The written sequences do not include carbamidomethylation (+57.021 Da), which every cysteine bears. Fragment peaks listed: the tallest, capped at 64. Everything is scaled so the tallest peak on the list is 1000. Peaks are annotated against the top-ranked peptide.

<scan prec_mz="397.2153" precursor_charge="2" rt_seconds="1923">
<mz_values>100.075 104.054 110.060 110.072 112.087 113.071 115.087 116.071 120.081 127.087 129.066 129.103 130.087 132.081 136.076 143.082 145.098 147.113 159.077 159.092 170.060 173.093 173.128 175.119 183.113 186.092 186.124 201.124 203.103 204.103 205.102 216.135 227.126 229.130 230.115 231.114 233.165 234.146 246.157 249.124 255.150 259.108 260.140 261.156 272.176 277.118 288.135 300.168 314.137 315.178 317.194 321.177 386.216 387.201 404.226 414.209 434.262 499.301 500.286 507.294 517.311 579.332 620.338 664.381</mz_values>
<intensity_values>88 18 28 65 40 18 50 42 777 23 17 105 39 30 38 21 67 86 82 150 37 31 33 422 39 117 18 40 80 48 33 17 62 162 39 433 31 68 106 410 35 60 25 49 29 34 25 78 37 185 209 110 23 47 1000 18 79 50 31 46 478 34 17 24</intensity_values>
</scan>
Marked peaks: 175.12 y1, 246.16 y2, 317.19 y3, 404.23 y4, 517.31 y5, 664.38 y6, 277.12 b2, 229.13 y2-NH3, 300.17 y3-NH3, 386.22 y4-H2O, 387.20 y4-NH3, 499.30 y5-H2O, 500.29 y5-NH3, 259.11 b2-H2O, 249.12 a2, 115.09 internal AA-CO, 143.08 internal AA, 159.08 internal SA, 173.13 internal LS-CO, 183.11 internal LS-H2O, 201.12 internal LS, 230.12 internal SAA, 112.09 Imm-R-NH3, 120.08 Imm-F
Proposed peptide: EFLSAAR
Confidence: 99%
Runners-up: none found
Mods: none
Matched intensity: 63%
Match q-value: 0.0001
Residues the ladder does not order: none

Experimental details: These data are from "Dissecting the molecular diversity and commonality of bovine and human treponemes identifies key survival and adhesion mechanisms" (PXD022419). The sample: material: cell pellet. Protein cleavage by trypsin. Spectra from Q Exactive.